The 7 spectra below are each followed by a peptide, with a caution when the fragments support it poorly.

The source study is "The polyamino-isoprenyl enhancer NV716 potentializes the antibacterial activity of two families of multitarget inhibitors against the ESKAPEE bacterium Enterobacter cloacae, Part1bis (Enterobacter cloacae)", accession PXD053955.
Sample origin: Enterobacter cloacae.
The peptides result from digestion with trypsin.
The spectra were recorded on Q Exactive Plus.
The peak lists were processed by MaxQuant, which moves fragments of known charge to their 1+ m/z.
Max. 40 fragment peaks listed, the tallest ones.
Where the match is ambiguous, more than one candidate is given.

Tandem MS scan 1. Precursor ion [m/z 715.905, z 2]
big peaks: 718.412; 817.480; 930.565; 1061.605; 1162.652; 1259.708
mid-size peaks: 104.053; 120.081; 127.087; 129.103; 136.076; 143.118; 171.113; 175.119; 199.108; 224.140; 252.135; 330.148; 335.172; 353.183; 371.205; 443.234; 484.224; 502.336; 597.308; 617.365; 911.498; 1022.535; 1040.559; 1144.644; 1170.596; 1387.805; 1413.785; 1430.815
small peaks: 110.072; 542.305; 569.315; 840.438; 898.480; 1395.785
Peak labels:
y1 +R 175.119
y4 +LTL 502.336
y5 +D 617.365
y6 +T 718.412
y7 +V 817.480
y8 +L 930.565
y9 +M 1061.605
y10 +T 1162.652
y11 +P 1259.708
y10-H2O 1144.644
b2-NH3 252.135
b3-NH3 353.183
b4-NH3 484.224
b5-NH3 597.308
p 1430.815
int. PT-CO 171.113
int. PT 199.108
int. PTM 330.148
int. PTML 443.234
int. PTMLV 542.305
immonium M 104.053
What it could be:
* K[+43.0058]PTMLVTDLTLR (fairly high)
Theoretical neutral mass: 1429.7963 Da; Bond coverage: 9 of 11; Order taken from the database: L9-L11

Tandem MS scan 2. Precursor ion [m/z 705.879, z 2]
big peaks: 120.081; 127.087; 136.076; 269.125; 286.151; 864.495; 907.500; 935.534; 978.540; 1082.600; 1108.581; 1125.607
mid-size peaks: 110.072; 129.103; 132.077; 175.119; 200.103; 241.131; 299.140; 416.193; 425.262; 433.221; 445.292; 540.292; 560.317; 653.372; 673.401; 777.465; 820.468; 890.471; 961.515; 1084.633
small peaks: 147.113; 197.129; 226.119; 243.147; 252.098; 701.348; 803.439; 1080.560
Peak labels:
y1 +R 175.119
b7 803.439
b9 +AS 961.515
b10 +F 1108.581
y3-NH3 286.151
y4-NH3 433.221
b2-H2O 197.129
immonium F 120.081
What it could be:
* TIARDFVASFAGR (very low)
* NFK[+43.0058]QLLSSFQR (very low)
* NK[+43.0058]FQLLSSFQR (very low)

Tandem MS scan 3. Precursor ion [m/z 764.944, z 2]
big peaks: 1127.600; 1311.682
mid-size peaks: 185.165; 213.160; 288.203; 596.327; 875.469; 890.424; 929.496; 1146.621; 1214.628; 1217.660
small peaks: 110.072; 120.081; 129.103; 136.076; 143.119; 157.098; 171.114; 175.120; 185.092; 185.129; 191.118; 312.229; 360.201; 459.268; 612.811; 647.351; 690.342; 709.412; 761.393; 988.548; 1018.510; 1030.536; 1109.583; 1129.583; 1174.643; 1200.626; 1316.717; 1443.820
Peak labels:
y1 +R 175.120
y2 +I 288.203
y7 875.469
y8 +L 988.548
y10 +GT 1146.621
y11 +A 1217.660
y12 +V 1316.717
b2 +VL 213.160
b3 +V 312.229
y10-NH3 1129.583
y11-NH3 1200.626
a2 185.165
What it could be:
* VLVAGTLNNSK[+43.0058]TIR (fairly high)
Theoretical neutral mass: 1527.8733 Da; Bond coverage: 7 of 13; Order taken from the database: V1-L2, G5-T6, N8-T12

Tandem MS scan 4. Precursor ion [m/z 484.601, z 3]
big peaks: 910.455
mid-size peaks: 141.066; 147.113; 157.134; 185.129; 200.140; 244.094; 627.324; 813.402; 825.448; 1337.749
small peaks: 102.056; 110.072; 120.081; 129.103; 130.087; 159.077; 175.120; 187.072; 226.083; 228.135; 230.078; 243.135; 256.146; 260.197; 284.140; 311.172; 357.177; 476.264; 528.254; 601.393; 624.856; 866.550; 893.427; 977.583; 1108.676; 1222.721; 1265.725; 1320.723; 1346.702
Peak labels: none
What it could be: no reliable match

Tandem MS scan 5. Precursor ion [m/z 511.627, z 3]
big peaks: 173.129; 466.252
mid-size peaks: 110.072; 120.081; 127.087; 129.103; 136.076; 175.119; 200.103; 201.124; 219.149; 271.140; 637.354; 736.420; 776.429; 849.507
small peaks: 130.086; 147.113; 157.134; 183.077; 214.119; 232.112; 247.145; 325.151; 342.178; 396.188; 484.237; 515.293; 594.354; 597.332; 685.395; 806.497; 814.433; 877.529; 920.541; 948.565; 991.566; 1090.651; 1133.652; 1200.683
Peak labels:
y1 +R 175.119
y4 +PGH 466.252
y5 +K[+43.0058] 637.354
y6 +V 736.420
y7 +L 849.507
y8 +A 920.541
y11 +AAA 1133.652
b2 +SI 201.124
a2 173.129
int. AQ 200.103
int. AAA 214.119
int. AQA 271.140
int. AQAA 342.178
immonium H 110.072
What it could be:
* SIAQAAAALVK[+43.0058]PGHR (fairly high)
Theoretical neutral mass: 1531.8583 Da; Bond coverage: 8 of 14; Order taken from the database: S1-I2, A3-Q4, P12-H14

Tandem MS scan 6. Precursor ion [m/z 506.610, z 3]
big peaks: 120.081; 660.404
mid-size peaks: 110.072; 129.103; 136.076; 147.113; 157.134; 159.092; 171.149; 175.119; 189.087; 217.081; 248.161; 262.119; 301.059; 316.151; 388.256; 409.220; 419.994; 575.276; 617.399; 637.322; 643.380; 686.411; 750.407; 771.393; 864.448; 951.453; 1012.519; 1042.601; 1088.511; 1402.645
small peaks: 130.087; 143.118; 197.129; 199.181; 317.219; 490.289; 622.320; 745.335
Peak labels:
y1 +K 147.113
y3 +GI 317.219
y4 +A 388.256
y6 +TK[+43.0058] 660.404
b2 +SE 217.081
b3 +V 316.151
b7 745.335
y1-H2O 129.103
y1-NH3 130.087
y6-NH3 643.380
a2 189.087
What it could be:
* SEVVSNELTK[+43.0058]AGIK (fairly high)
Theoretical neutral mass: 1516.8097 Da; Bond coverage: 7 of 13; Order taken from the database: S1-E2, V4-E7, T9-K10, G12-I13

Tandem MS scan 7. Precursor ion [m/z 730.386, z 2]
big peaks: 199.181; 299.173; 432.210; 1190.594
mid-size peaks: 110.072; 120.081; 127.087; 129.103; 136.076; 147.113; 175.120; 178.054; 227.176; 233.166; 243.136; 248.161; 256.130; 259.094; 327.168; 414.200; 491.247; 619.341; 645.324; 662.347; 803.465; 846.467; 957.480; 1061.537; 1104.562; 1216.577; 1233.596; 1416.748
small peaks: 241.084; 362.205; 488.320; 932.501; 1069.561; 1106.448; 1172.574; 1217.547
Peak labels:
y1 +K 147.113
y2 +T 248.161
y3 +N 362.205
y4 +E 491.247
y5 +K[+43.0058] 662.347
y7 +AL 846.467
y9 +EE 1104.562
y10 +E 1233.596
b2 +LI 227.176
y1-H2O 129.103
y5-NH3 645.324
y10-NH3 1216.577
a2 199.181
What it could be:
* LIEEEALK[+43.0058]ENTK (medium)